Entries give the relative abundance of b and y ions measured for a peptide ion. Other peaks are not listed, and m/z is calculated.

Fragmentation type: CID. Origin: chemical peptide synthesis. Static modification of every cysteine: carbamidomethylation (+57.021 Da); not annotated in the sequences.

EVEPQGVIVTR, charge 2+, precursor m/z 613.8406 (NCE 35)
229.1183 4 b2
276.1666 10 y2
358.1609 10 b3
375.2350 24 y3
386.7374 1 y7 2+
435.2638 100 y8 2+
488.3191 98 y4
499.7851 16 y9 2+
583.2722 2 b5
587.3875 5 y5
644.4090 19 y6
739.3621 11 b7
772.4676 2 y7
852.4462 4 b8
869.5203 62 y8
951.5146 3 b9
998.5629 9 y9
1052.5623 1 b10

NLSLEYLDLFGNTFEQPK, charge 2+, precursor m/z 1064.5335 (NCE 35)
372.2242 8 y3
501.2667 8 y4
557.2930 5 b5
648.3351 12 y5
720.3563 5 b6
749.3828 12 y6
833.4404 10 b7
863.4258 24 y7
920.4472 100 y8
948.4673 15 b8
950.9700 2 y16 2+
1180.5997 19 y10
1208.6198 36 b10
1265.6412 11 b11
1295.6266 34 y11
1379.6842 6 b12
1408.7107 15 y12
1480.7318 6 b13
1571.7740 10 y13
1627.8003 3 b14
1700.8167 4 y14
1756.8429 10 b15
1884.9014 16 b16

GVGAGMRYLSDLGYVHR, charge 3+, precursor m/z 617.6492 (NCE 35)
214.1186 1 b3
285.1557 2 b4
287.6584 2 y4 2+
312.1779 5 y2
316.1692 4 y5 2+
372.7112 14 y6 2+
411.2463 11 y3
430.2247 3 y7 2+
453.2367 3 b9 2+
473.2177 5 b6
496.7527 2 b10 2+
530.2827 1 y9 2+
554.2662 7 b11 2+
574.3096 13 y4
610.8082 2 b12 2+
611.8144 2 y10 2+
629.3188 1 b7
631.3311 39 y5
639.3190 4 b13 2+
689.8649 4 y11 2+
720.8506 5 b14 2+
744.4152 7 y6
755.3852 4 y12 2+
770.3848 2 b15 2+
783.8959 35 y13 2+
792.3821 2 b8
819.4145 9 y14 2+
838.9143 14 b16 2+
847.9252 100 y15 2+
859.4421 3 y7
905.4662 4 b9
946.4741 7 y8
992.4982 2 b10
1107.5251 8 b11
1220.6093 2 b12
1277.6307 1 b13

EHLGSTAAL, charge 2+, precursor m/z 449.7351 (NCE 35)
132.1019 15 y1
203.1390 29 y2
219.1108 2 b4 2+
267.1088 2 b2
274.1761 4 y3
313.1506 1 b6 2+
348.6692 8 b7 2+
375.2238 43 y4
380.1928 3 b3
384.1878 64 b8 2+
385.2138 21 y8 2+
437.2143 3 b4
519.2773 2 y6
524.2463 4 b5
625.2940 5 b6
632.3614 2 y7
696.3311 43 b7
767.3682 100 b8
769.4203 2 y8

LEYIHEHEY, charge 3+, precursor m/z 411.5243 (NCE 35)
182.0812 7 y1
243.1339 20 b2
311.1237 3 y2
328.6738 2 b5 2+
357.6457 7 y5 2+
393.1951 2 b6 2+
448.1827 10 y3
461.7245 13 b7 2+
495.7194 100 y7 2+
526.2458 19 b8 2+
560.2407 77 y8 2+
577.2253 4 y4
714.2842 7 y5
827.3682 2 y6

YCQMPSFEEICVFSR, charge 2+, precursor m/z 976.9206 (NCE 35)
324.1013 5 b2
409.2194 5 y3
452.1598 10 b3
508.2878 3 y4
583.2003 14 b4
668.3185 15 y5
680.2531 1 b5
685.8241 2 y11 2+
751.3444 4 y12 2+
781.4025 6 y6
815.3736 5 y13 2+
895.3890 2 y14 2+
910.4451 7 y7
914.3535 5 b7
1039.4877 9 y8
1043.3961 3 b8
1172.4387 3 b9
1186.5562 4 y9
1273.5881 6 y10
1285.5228 7 b10
1370.6409 100 y11
1445.5535 2 b11
1501.6814 13 y12
1544.6218 6 b12
1629.7400 6 y13
1691.6903 3 b13

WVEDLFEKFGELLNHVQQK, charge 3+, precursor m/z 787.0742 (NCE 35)
286.1550 3 b2
403.2299 2 y3
415.1976 2 b3
433.7458 1 y7 2+
490.2878 4 y8 2+
502.2984 4 y4
530.2245 2 b4
583.3198 2 y10 2+
626.3058 2 b10 2+
639.3573 5 y5
643.3086 2 b5
656.8541 2 y11 2+
690.8271 1 b11 2+
720.9016 4 y12 2+
747.3692 1 b12 2+
753.4002 12 y6
858.9570 8 y14 2+
860.9327 1 b14 2+
866.4843 6 y7
915.4991 15 y15 2+
919.4196 2 b7
929.4622 2 b15 2+
973.0125 22 y16 2+
979.5684 10 y8
1037.5338 100 y17 2+
1043.0256 7 b17 2+
1087.0680 12 y18 2+
1107.0549 8 b18 2+
1108.6110 5 y9
1165.6324 2 y10
1312.7008 1 y11
1380.6471 2 b11

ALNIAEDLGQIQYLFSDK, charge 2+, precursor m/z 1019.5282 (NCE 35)
299.1714 3 b3
349.1718 15 y3
412.2554 4 b4
483.2926 7 b5
496.2402 36 y4
609.3243 29 y5
612.3351 8 b6
656.3508 4 y11 2+
727.3621 15 b7
772.3876 65 y6
778.3856 3 y13 2+
813.9041 3 y14 2+
840.4462 36 b8
870.4462 6 y15 2+
897.4677 17 b9
900.4462 66 y7
927.4677 8 y16 2+
984.0096 4 y17 2+
1025.5262 6 b10
1138.6102 42 b11
1141.5887 30 y9
1198.6102 100 y10
1266.6688 18 b12
1311.6943 21 y11
1426.7213 25 y12
1429.7322 13 b13
1542.8163 16 b14
1555.7639 18 y13
1626.8010 19 y14
1689.8846 12 b15
1739.8850 2 y15
1776.9166 2 b16
1891.9436 3 b17

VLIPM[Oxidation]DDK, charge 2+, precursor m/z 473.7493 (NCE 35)
213.1598 42 b2
262.1397 4 y2
326.2438 27 b3
367.6731 11 y6 2+
621.2549 100 y5
685.3589 6 b6
734.3389 60 y6
847.4230 2 y7

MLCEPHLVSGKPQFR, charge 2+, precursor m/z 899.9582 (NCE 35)
322.1874 3 y2
405.1625 8 b3
450.2459 1 y3
490.7383 1 b8 2+
516.3035 3 y9 2+
534.2051 6 b4
547.2987 72 y4
584.8329 9 y10 2+
626.8125 5 b11 2+
631.2578 3 b5
633.3593 77 y11 2+
675.3937 8 y5
697.8806 8 y12 2+
732.4152 28 y6
739.3682 1 b13 2+
768.3168 18 b6
777.8959 45 y13 2+
819.4471 100 y7
834.4379 13 y14 2+
881.4008 80 b7
918.5156 79 y8
980.4692 62 b8
1031.5996 40 y9
1067.5012 15 b9
1124.5227 8 b10
1168.6586 14 y10
1252.6177 47 b11
1265.7113 88 y11
1349.6704 1 b12
1394.7539 7 y12
1477.7290 3 b13
1554.7845 4 y13
1624.7975 7 b14

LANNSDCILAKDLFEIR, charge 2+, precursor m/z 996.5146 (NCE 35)
288.2030 12 y2
413.2143 3 b4
417.2456 10 y3
500.2463 3 b5
552.8242 3 y9 2+
564.3140 16 y4
600.8057 4 b11 2+
609.3663 1 y10 2+
615.2733 12 b6
677.3981 100 y5
689.3816 14 y11 2+
746.8951 5 y12 2+
775.3040 7 b7
788.3954 3 b14 2+
790.4111 17 y13 2+
792.4250 93 y6
847.4326 26 y14 2+
852.9167 7 b15 2+
888.3880 9 b8
904.4540 65 y15 2+
909.4587 2 b16 2+
920.5200 69 y7
939.9725 35 y16 2+
991.5571 12 y8
1001.4720 6 b9
1072.5092 14 b10
1104.6411 92 y9
1200.6041 5 b11
1217.7252 27 y10
1315.6311 52 b12
1377.7559 70 y11
1428.7151 11 b13
1492.7828 23 y12
1575.7836 8 b14
1579.8148 14 y13
1693.8578 3 y14
1704.8262 20 b15
1817.9102 12 b16